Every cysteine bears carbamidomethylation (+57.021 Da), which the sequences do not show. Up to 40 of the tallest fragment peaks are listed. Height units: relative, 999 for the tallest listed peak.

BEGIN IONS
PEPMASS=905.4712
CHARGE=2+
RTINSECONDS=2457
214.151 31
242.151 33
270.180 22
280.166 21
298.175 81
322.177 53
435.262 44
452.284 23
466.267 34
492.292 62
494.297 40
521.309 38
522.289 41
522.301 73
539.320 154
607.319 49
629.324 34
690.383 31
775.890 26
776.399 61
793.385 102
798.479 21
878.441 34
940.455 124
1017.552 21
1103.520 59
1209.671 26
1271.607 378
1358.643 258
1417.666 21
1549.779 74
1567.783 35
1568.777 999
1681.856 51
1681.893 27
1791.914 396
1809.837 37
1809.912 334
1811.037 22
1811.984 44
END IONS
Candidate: QLPLSPAYFGEDGIFR (confidence 0.99)
Mods: none
Elemental formula: C85H124N20O24
Theoretical neutral mass: 1808.9097 Da
Precursor error: +10.0 ppm
Share of listed intensity explained: 76%
Bonds covered: 9 of 15
Protein: Pre-B-cell leukemia transcription factor-interacting protein 1 (Pbxip1, Q3TVI8)
Location: 631-646
Measured neutral mass: 1808.928 Da
Order taken from the database: P3-L4, P6-A7, G10-E11, G13-R16
Identified fragments:
m/z 492.292: y(4)
m/z 607.319: y(5)
m/z 793.385: y(7)
m/z 940.455: y(8)
m/z 1103.520: y(9)
m/z 1271.607: y(11)
m/z 1358.643: y(12)
m/z 1568.777: y(14)
m/z 1681.856: y(15)
m/z 242.151: b(2)
m/z 452.284: b(4)
m/z 539.320: b(5)
m/z 1017.552: b(9)
m/z 775.890: y(14)-18^2
m/z 322.177: b(3)-17
m/z 435.262: b(4)-17
m/z 521.309: b(5)-18
m/z 522.289: b(5)-17
m/z 690.383: b(7)-17
m/z 214.151: a(2)
m/z 1809.912: p
m/z 280.166: internal PLS-18
m/z 298.175: internal PLS
m/z 466.267: internal PLSPA

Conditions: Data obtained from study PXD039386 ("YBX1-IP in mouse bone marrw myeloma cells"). The sample was prepared from Mus musculus. Sample conditions: material: bone marrow myeloma cells; treatment: immunoprecipitation with anti-YBX1 antibody; extract: YBX1 immunoprecipitate, in-gel trypsin digest. Enzyme: trypsin. The spectra come from Q Exactive HF, and fragmentation was by CID.